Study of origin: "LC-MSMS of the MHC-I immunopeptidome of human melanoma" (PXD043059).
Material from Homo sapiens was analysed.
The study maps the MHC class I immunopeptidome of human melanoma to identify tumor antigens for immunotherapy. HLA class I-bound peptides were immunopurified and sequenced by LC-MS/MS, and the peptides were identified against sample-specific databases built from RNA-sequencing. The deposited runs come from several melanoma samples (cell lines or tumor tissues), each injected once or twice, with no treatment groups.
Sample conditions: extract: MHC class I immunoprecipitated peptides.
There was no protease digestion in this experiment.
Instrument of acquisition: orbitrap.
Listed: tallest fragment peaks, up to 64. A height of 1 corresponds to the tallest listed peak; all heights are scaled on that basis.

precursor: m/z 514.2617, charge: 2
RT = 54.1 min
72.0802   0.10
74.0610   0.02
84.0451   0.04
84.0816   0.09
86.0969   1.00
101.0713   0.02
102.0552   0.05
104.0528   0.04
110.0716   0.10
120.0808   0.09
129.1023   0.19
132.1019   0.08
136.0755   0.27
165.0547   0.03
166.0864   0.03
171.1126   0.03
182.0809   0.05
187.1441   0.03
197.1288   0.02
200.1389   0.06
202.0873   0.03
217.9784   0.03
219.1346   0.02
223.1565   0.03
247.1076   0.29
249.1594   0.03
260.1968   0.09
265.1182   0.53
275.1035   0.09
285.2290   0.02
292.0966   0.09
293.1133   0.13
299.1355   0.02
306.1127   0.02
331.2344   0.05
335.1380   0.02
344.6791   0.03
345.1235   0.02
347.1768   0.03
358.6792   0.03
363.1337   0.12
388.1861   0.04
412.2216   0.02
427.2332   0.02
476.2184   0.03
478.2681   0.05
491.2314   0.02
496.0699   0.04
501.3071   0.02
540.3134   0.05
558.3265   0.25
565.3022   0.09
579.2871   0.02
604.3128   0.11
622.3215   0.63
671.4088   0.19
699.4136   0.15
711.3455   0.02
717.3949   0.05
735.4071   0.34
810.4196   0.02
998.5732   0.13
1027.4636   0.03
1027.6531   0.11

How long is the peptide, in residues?
The peptide is 9 residues long.

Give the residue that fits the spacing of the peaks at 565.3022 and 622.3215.
A gap of 57.0193 fits glycine (G), residue mass 57.0215.

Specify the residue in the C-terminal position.
Leucine or isoleucine, written L/I.

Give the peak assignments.
y1+ 132.1019 | y2+ 260.1968 | y3+ 331.2344 | y4+ 478.2681 | y5+ 565.3022 | y6+ 622.3215 | y7+ 735.4071 | b2+ 293.1133 | y5-CH4SO+ 501.3071 | y6-CH4SO+ 558.3265 | y6-H2O+ 604.3128 | y7-CH4SO+ 671.4088 | y7-H2O+ 717.3949 | b2-H2O+ 275.1035 | b3-H2O+ 388.1861 | a1+ 102.0552 | a2+ 265.1182 | internal LG 171.1126 | internal AK 200.1389 | internal GSM(ox) 292.0966 | internal SM(ox)A 306.1127 | internal M(ox)AK 347.1768 | internal GSM(ox)A 363.1337 | imm. E-H2O 84.0451 | imm. K-NH3 84.0816 | imm. L/I 86.0969 | imm. M 104.0528 | imm. Y 136.0755

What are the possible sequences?
- EYLGSM(ox)AKI (prob. 99%)

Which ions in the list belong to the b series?
b2.

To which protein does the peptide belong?
Exocyst complex component 7 (EXOC7, Q9UPT5), residues 111 to 119.

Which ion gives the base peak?
Ion: imm. L/I. m/z: 86.0969. Corresponds to the immonium ion of leucine or isoleucine.